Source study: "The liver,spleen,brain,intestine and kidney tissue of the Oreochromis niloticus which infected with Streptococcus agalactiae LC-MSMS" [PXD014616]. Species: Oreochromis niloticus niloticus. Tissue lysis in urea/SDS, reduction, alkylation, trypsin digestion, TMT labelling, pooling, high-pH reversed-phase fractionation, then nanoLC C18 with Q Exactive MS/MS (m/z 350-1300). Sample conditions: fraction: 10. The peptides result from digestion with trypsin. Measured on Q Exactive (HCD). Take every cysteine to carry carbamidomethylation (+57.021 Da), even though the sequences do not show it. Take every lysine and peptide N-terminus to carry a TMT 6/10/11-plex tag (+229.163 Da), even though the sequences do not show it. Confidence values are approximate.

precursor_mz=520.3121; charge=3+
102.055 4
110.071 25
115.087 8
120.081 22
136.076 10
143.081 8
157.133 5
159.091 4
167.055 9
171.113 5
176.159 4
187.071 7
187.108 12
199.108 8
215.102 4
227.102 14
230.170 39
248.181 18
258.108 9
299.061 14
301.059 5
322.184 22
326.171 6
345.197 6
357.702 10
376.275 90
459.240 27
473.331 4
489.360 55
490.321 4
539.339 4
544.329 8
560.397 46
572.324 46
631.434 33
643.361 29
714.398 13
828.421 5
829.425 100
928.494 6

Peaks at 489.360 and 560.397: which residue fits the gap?
Observed difference: 71.037. Matching residue: alanine (A). Residue mass: 71.037.

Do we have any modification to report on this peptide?
No modifications to list.

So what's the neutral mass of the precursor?
Applying (m/z − 1.00728) × 3 yields 1557.914 Da.

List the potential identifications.
* DNLAADVAALK | very strong, 99%

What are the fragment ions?
376.275 -> y1, 489.360 -> y2, 560.397 -> y3, 631.434 -> y4, 345.197 -> b1, 459.240 -> b2, 572.324 -> b3, 643.361 -> b4, 714.398 -> b5, 829.425 -> b6, 928.494 -> b7, 544.329 -> a3, 115.087 -> internal AA-28, 143.081 -> internal AA, 171.113 -> internal VA, 187.071 -> internal AD, 187.108 -> internal DV-28, 215.102 -> internal DV, 258.108 -> internal AAD, 230.170 -> intact tag

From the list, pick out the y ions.
y1, y2, y3 and y4.